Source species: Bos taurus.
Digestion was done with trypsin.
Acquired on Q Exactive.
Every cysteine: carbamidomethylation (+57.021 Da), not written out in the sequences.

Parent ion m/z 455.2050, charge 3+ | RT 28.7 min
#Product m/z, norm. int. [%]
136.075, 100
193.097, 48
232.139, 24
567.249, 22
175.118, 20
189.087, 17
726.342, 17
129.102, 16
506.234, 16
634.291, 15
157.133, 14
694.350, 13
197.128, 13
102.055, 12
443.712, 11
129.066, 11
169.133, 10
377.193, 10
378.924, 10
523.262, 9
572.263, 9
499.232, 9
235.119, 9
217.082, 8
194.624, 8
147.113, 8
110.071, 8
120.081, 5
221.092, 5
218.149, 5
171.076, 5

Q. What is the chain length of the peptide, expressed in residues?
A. Peptide length = 11 residues.

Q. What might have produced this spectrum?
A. {"RGYEQYGYDGR": "99%"}

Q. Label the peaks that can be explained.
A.
175.118  y1 +R
232.139  y2 +G
567.249  y5 +GYD
377.193  b3 +RGY
506.234  b4 +E
634.291  b5 +Q
193.097  int. GY-CO
221.092  int. GY
102.055  imm. E
136.075  imm. Y

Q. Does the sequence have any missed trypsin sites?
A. 1, C-terminal to R1.

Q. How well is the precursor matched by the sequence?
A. The theoretical value, m/z 455.2057, yields a relative error of -1.5 ppm.